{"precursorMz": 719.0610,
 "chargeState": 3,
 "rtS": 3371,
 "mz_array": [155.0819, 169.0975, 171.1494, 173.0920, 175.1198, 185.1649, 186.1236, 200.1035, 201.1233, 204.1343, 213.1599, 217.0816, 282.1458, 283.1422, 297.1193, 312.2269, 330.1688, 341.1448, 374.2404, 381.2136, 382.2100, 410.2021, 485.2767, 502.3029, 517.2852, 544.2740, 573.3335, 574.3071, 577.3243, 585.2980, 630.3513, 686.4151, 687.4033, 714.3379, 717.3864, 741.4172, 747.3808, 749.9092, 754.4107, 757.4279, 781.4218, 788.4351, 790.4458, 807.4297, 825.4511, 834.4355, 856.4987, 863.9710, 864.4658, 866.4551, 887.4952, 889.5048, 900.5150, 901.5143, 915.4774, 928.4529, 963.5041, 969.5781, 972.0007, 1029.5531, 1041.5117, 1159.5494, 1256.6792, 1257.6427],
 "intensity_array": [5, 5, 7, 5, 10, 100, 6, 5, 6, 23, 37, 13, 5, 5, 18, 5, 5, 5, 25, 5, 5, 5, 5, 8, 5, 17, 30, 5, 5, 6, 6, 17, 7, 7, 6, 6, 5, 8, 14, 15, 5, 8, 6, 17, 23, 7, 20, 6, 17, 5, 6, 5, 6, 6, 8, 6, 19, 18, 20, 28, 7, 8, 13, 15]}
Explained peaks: 185.16 a2 | 186.12 y2-H2O | 200.10 int AQ | 201.12 int IS | 204.13 y2 | 213.16 b2 | 217.08 int SE | 330.17 int ISE | 374.24 y4 | 485.28 y5-NH3 | 502.30 y5 | 573.33 y6 | 686.42 y7 | 807.43 y15²⁺ | 863.97 y16²⁺ | 900.52 y9 | 901.51 y9 iso1 | 963.50 y18-NH3²⁺ | 972.00 y18²⁺ | 1029.55 y10 | 1256.68 y12
Ranking:
1. VISELNGK[+58.0055]NIEDVIAQGIGK: 0.70

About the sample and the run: Origin (species): Homo sapiens. Paclitaxel-arrested 293T cells lysed, anti-FLAG immunoprecipitation, SDS-PAGE, in-gel tryptic digestion; nano-LC C18 120 min gradient, Q Exactive HF-X DDA, ion trap CID MS/MS; Sequest HT/Proteome Discoverer and SAINT scoring. Sample conditions: strain: HEK293T; material: cells; treatment: paclitaxel (mitotic arrest); time: mitosis; medium: DMEM with 10% fetal bovine serum; extract: anti-FLAG immunoprecipitation, in-gel digest. Digestion was done with trypsin. Which fragmentation method? HCD.